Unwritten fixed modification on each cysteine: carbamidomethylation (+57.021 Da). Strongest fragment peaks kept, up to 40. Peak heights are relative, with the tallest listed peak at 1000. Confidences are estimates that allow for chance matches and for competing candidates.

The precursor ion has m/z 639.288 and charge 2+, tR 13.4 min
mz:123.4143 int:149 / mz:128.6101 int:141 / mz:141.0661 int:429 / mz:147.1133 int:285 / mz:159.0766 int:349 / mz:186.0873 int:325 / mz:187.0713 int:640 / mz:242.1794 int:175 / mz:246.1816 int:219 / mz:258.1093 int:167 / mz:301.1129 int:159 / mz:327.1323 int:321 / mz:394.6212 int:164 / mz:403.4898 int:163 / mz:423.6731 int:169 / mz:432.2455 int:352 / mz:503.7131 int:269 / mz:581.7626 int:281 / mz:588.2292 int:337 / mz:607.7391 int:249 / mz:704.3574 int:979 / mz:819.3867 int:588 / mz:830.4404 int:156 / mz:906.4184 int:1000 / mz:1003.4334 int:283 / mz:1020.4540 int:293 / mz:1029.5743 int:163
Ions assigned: 147.1133: y1, 246.1816: y2, 432.2455: y4, 704.3574: y7, 819.3867: y8, 906.4184: y9, 1020.4540: y10, 187.0713: b2, 258.1093: b3, 1003.4334: y10-NH3, 159.0766: a2, 186.0873: int AN, 301.1129: int DAN
Peptide matches:
  ADANSDGSQGEVK, probability 90%
Theoretical neutral mass: 1276.5531 Da
Share of listed intensity explained: 64%
Backbone bonds with an ion: 8 of 12
Organism: Trichoplusia ni
Residues whose order the peaks leave open: A1-D2, G7-Q9, G10-E11

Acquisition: Material from Trichoplusia ni was analysed. Complexes overexpressed in High Five cells, purified by HisTrap and size-exclusion chromatography; in-solution urea denaturation, DTT/IAA, digestion with trypsin, LysC or AspN (semi-specific N-terminal search); Orbitrap Exploris 480. The digest was prepared with trypsin. Measured on Orbitrap Exploris 480 (HCD).